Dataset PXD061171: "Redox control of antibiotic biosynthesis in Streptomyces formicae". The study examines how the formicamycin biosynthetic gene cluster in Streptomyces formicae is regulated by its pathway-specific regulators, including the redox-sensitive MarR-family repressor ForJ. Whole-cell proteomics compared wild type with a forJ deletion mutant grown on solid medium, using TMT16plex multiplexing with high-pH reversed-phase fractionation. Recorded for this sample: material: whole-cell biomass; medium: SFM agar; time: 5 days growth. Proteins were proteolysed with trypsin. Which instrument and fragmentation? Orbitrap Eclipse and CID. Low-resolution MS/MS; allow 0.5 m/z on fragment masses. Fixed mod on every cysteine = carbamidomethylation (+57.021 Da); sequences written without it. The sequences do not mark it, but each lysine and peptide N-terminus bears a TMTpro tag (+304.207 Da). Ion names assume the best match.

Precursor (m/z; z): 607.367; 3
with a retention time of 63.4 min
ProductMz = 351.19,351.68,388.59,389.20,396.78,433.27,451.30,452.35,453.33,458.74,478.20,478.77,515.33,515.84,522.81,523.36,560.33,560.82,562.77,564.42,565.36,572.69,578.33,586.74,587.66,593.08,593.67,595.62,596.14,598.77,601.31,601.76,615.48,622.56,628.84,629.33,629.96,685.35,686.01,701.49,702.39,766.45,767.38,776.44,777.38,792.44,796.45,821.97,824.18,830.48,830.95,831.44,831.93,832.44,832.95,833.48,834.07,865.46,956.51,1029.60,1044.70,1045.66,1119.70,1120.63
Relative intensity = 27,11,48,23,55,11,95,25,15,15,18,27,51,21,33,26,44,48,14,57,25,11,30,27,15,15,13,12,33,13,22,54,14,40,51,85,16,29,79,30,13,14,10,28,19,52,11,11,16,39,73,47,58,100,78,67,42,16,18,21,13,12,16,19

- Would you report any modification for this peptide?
  Negative.

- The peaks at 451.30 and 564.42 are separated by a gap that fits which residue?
  The match is leucine or isoleucine (L/I): gap 113.12, residue mass 113.08.

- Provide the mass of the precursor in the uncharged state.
  Using (m/z − 1.00728) × 3, the mass is 1819.079 Da.

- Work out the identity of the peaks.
  451.30 → y1
564.42 → y2
701.49 → y3
830.48 → y4
1044.70 → y6
522.81 → y6²⁺
776.44 → b4
1119.70 → b7
560.33 → b7²⁺
629.33 → b8²⁺
685.35 → b9²⁺
433.27 → a1 or y1-H2O
601.76 → parent-H2O³⁺
452.35 → y1 isotope
565.36 → y2 isotope
702.39 → y3 isotope

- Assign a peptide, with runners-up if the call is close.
  RISDLTEHLK, near certain, 99%

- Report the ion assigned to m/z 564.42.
  You are looking at y2 at m/z 564.42, which corresponds to the last 2 residues (LK), charge 1+.

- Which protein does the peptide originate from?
  Small ribosomal subunit protein uS15 (rpsO, A0ABY3WJI7), residues 35 to 44.